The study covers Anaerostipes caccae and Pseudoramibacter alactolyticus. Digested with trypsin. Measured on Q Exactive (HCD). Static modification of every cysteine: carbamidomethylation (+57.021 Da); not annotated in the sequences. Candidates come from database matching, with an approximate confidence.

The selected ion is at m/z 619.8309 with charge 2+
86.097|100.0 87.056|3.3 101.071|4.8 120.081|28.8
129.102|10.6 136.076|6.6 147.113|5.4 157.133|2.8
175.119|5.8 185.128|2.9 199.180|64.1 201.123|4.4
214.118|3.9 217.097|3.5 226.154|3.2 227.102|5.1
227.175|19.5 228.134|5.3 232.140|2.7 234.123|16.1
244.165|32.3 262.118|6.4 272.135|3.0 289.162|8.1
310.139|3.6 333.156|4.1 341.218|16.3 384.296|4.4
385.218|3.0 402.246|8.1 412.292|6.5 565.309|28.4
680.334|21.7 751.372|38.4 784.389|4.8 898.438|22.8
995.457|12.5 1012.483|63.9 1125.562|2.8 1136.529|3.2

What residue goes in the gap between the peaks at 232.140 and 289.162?
The gap comes to 57.022. The residue that fits is glycine (G), residue mass 57.021.

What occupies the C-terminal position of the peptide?
The residue is arginine (R).

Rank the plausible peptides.
LINFADYLGGR - 99%

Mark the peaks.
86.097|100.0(imm L/I) 87.056|3.3(imm N) 101.071|4.8(unknown) 120.081|28.8(imm F)
129.102|10.6(unknown) 136.076|6.6(imm Y) 147.113|5.4(unknown) 157.133|2.8(unknown)
175.119|5.8(y1) 185.128|2.9(unknown) 199.180|64.1(a2) 201.123|4.4(unknown)
214.118|3.9(unknown) 217.097|3.5(unknown) 226.154|3.2(unknown) 227.102|5.1(unknown)
227.175|19.5(b2) 228.134|5.3(internal-IN) 232.140|2.7(y2) 234.123|16.1(internal-NF-CO)
244.165|32.3(unknown) 262.118|6.4(internal-NF) 272.135|3.0(y3-NH3) 289.162|8.1(y3)
310.139|3.6(unknown) 333.156|4.1(internal-NFA) 341.218|16.3(b3) 384.296|4.4(unknown)
385.218|3.0(y4-NH3) 402.246|8.1(y4) 412.292|6.5(unknown) 565.309|28.4(y5)
680.334|21.7(y6) 751.372|38.4(y7) 784.389|4.8(unknown) 898.438|22.8(y8)
995.457|12.5(y9-NH3) 1012.483|63.9(y9) 1125.562|2.8(y10) 1136.529|3.2(unknown)

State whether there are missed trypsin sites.
Missed sites: 0.

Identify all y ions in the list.
y1, y2, y3, y4, y5, y6, y7, y8, y9 and y10.